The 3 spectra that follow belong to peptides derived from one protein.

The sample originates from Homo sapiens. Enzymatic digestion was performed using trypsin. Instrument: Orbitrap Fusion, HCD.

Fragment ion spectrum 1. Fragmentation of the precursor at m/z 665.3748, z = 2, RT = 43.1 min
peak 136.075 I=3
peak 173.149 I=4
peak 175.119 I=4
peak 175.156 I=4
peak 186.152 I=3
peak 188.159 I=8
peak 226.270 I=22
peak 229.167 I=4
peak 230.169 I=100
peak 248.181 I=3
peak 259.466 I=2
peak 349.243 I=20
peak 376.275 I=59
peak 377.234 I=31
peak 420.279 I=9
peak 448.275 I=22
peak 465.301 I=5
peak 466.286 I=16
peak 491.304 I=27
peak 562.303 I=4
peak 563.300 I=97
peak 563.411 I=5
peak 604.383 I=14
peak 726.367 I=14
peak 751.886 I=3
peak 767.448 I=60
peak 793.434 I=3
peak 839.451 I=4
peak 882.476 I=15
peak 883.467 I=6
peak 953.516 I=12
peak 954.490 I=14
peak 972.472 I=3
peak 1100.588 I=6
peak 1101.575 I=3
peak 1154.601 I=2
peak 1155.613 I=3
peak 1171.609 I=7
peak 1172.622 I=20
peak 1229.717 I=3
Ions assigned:
376.275: y1
491.304: y2
604.383: y3
767.448: y4
882.476: y5
953.516: y6
377.234: b1
448.275: b2
563.300: b3
726.367: b4
839.451: b5
954.490: b6
349.243: a1
420.279: a2
136.075: immonium Y
230.169: cleaved tag
Putative IDs:
  [TMT6plex]-FAN[Deamidated]YIDK[TMT6plex]	very high, 99%

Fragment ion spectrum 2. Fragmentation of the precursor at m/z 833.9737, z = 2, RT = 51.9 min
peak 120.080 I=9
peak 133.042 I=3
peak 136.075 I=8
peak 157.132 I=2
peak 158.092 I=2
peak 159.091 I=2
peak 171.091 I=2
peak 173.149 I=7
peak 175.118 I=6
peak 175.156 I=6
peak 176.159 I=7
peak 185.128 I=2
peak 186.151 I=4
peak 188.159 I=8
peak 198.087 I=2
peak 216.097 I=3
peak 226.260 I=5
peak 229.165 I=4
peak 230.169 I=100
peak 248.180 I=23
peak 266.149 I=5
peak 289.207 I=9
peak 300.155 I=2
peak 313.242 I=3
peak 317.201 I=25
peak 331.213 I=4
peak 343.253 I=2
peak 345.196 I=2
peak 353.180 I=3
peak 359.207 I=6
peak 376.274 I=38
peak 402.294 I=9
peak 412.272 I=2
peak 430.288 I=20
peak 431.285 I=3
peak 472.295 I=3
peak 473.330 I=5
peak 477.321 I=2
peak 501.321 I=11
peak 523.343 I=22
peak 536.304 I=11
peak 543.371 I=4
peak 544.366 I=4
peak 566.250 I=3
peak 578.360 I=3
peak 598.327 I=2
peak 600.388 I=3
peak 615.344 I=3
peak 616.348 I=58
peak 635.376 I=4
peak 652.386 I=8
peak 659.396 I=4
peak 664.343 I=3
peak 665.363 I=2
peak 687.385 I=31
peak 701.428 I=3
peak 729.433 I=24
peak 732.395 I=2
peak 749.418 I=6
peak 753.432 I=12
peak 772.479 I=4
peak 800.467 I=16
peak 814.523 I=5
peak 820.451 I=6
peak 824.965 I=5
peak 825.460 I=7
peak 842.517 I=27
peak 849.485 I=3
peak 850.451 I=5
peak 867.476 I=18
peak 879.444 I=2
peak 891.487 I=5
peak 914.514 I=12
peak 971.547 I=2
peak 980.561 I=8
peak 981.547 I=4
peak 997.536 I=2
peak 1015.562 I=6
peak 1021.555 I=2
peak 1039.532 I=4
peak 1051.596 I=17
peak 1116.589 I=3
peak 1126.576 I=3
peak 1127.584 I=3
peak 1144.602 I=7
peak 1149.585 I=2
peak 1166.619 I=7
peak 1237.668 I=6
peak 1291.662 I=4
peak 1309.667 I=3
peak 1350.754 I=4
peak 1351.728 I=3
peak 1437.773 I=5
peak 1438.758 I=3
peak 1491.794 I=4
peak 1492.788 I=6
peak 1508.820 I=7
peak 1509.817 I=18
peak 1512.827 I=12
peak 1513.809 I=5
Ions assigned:
376.274: y1
523.343: y2
652.386: y3
753.432: y4
867.476: y5
980.561: y6
1051.596: y7
1166.619: y8
1237.668: y9
1350.754: y10
317.201: b1
430.288: b2
501.321: b3
616.348: b4
687.385: b5
800.467: b6
914.514: b7
1015.562: b8
1144.602: b9
1291.662: b10
850.451: y5-NH3
1149.585: y8-NH3
412.272: b2-H2O
1127.584: b9-NH3
289.207: a1
402.294: a2
473.330: a3
772.479: a6
824.965: precursor-H2O 2+
825.460: precursor-NH3 2+
157.132: internal-LA-CO
185.128: internal-LA
198.087: internal-NT-H2O
216.097: internal-NT
300.155: internal-LAD
120.080: immonium F
230.169: cleaved tag
Putative IDs:
  [TMT6plex]-SLADAINTEFK[TMT6plex]	very high, 99%

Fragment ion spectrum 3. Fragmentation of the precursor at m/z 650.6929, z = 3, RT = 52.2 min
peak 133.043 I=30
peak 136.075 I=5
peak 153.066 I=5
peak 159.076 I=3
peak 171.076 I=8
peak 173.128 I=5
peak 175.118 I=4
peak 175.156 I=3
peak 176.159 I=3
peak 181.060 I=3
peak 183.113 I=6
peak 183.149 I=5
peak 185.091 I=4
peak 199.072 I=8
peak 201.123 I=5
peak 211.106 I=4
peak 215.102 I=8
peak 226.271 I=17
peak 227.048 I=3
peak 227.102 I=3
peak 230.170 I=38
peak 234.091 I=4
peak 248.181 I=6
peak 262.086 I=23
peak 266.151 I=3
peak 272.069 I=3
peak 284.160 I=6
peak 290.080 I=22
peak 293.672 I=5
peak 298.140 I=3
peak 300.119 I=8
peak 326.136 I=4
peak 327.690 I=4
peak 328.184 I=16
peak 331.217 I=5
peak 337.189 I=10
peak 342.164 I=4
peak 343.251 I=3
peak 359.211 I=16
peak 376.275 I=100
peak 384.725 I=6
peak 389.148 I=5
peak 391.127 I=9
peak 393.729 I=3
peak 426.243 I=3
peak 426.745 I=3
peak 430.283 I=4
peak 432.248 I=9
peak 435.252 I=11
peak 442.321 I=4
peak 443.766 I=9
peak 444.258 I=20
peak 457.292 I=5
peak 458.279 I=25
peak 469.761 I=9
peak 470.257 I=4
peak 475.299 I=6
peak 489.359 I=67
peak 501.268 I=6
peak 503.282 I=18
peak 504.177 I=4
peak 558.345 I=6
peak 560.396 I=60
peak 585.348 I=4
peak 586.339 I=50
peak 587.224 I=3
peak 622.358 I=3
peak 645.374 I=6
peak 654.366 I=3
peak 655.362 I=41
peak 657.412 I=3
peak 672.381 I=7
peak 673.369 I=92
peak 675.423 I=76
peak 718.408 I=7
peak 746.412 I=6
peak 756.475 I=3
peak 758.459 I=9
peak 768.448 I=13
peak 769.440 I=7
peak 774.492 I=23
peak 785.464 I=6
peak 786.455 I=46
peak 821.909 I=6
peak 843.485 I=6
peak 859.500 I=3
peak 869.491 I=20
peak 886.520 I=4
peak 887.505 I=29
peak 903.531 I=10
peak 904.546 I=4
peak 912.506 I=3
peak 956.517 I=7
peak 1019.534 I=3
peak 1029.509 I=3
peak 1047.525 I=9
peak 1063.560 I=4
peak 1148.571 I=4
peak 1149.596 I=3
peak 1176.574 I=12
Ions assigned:
376.275: y1
489.359: y2
560.396: y3
675.423: y4
774.492: y5
903.531: y6
1063.560: y7
359.211: b1
458.279: b2
586.339: b3
673.369: b4
786.455: b5
887.505: b6
1047.525: b7
1176.574: b8
657.412: y4-H2O
756.475: y5-H2O
655.362: b4-H2O
768.448: b5-H2O
869.491: b6-H2O
331.217: a1
430.283: a2
558.345: a3
645.374: a4
758.459: a5
1019.534: a7
1148.571: a8
173.128: internal-SL-CO
183.113: internal-SL-H2O
201.123: internal-SL
215.102: internal-VD
234.091: internal-TC[Carbamidomethyl]-CO
262.086: internal-TC[Carbamidomethyl]
272.069: internal-C[Carbamidomethyl]E-H2O
290.080: internal-C[Carbamidomethyl]E
389.148: internal-C[Carbamidomethyl]EV
391.127: internal-TC[Carbamidomethyl]E
504.177: internal-C[Carbamidomethyl]EVD
133.043: immonium C(cam)
230.170: cleaved tag
Putative IDs:
  [TMT6plex]-Q[Deamidated]VQSLTC[Carbamidomethyl]EVDALK[TMT6plex]	very high, 99%

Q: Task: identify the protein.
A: Vimentin (VIM, P08670).

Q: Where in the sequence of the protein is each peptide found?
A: SLADAINTEFK (87-97), FANYIDK (114-120), QVQSLTCEVDALK (322-334).

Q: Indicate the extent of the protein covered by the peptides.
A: Sequence coverage is 7% (31 of 466 residues).